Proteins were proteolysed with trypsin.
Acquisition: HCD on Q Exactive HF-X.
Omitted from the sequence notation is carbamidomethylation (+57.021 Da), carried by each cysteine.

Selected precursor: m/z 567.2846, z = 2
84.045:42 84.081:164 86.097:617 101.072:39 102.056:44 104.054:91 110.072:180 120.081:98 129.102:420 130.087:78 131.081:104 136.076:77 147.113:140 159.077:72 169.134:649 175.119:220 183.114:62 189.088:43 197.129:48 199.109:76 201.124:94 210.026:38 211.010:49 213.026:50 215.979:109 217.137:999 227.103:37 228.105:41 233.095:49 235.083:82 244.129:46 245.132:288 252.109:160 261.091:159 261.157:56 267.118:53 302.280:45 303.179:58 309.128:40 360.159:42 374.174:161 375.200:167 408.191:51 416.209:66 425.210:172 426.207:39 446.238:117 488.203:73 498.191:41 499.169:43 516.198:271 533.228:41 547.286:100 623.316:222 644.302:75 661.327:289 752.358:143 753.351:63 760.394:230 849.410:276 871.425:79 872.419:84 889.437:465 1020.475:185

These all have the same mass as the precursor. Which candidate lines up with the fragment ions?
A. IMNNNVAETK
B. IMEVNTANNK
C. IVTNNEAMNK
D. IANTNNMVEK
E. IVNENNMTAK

Option B.

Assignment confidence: 0.99
Peak assignments:
- y1 +K, 147.113
- y2 +N, 261.157
- y3 +N, 375.200
- y4 +A, 446.238
- y5 +T, 547.286
- y6 +N, 661.327
- y7 +V, 760.394
- y8 +E, 889.437
- y9 +M, 1020.475
- b2 +IM, 245.132
- b3 +E, 374.174
- y1-H2O, 129.102
- y1-NH3, 130.087
- y2-NH3, 244.129
- y6-NH3, 644.302
- y8-H2O, 871.425
- y8-NH3, 872.419
- a2, 217.137
- internal ME-CO, 233.095
- internal ME, 261.091
- internal MEV, 360.159
- immonium E-H2O, 84.045
- immonium K-NH3, 84.081
- immonium L/I, 86.097
- immonium E, 102.056
- immonium M, 104.054